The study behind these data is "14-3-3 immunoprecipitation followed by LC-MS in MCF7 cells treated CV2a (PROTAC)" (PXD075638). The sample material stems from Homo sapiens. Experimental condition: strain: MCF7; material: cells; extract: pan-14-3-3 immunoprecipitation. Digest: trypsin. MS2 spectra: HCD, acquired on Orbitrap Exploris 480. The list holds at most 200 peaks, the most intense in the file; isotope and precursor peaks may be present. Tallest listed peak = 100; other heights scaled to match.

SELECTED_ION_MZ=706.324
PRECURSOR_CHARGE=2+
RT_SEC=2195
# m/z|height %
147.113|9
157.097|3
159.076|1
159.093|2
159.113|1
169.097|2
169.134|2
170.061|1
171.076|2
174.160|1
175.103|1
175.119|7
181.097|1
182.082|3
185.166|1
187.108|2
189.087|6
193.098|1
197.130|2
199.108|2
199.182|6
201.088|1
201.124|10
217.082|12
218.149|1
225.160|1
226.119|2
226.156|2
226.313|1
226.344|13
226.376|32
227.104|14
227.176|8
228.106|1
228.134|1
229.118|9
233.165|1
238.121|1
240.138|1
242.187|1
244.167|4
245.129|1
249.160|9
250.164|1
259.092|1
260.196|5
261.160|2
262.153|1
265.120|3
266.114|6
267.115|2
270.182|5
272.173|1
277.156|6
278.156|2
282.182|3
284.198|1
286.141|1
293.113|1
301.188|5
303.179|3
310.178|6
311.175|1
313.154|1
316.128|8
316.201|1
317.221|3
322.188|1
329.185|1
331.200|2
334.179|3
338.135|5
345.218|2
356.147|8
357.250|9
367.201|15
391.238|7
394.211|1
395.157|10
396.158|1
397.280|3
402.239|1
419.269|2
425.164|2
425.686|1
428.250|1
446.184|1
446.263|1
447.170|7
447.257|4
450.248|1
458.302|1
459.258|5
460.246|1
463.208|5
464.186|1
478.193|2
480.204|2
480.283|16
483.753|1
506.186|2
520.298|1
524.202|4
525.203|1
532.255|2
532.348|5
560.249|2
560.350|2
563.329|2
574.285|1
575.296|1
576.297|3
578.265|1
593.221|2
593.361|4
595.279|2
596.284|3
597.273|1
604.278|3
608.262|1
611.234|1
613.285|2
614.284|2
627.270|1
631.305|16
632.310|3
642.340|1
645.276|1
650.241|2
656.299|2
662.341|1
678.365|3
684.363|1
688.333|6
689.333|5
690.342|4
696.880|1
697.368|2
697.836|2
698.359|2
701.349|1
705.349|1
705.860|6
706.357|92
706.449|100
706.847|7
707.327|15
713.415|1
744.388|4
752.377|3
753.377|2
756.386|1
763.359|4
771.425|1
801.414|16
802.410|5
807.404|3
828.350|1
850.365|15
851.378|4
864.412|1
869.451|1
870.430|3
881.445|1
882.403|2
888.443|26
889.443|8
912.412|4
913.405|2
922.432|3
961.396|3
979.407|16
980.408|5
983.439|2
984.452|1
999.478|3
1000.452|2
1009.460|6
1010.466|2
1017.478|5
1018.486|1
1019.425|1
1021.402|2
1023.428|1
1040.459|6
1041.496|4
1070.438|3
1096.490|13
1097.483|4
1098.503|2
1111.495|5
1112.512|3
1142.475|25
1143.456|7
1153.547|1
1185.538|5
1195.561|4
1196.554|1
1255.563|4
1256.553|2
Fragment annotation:
* 147.113 = y1
* 226.156 = y2-H2O
* 228.134 = internal-GLG
* 238.121 = a3
* 244.167 = y2
* 266.114 = b3
* 267.115 = b3 M+1
* 286.141 = internal-LGD
* 301.188 = y3
* 313.154 = internal-GTGP
* 338.135 = internal-PEE-H2O
* 356.147 = internal-PEE
* 395.157 = b4
* 396.158 = b4 M+1
* 402.239 = y4
* 459.258 = y5
* 506.186 = b5-H2O
* 524.202 = b5
* 525.203 = b5 M+1
* 574.285 = y6
* 593.221 = b6-H2O
* 611.234 = b6
* 613.285 = internal-PEESGL
* 614.284 = internal-PEESGL M+1
* 631.305 = y7
* 632.310 = y7 M+1
* 650.241 = b7-H2O
* 744.388 = y8
* 801.414 = y9
* 870.430 = y10-H2O
* 888.443 = y10
* 889.443 = y10 M+1
* 999.478 = y11-H2O
* 1000.452 = y11-NH3
* 1017.478 = y11
* 1018.486 = y11 M+1
Candidates: {"Q[-17.0265]GPEESGLGDGTGPK": "low"}
Neutral mass: 1410.633 Da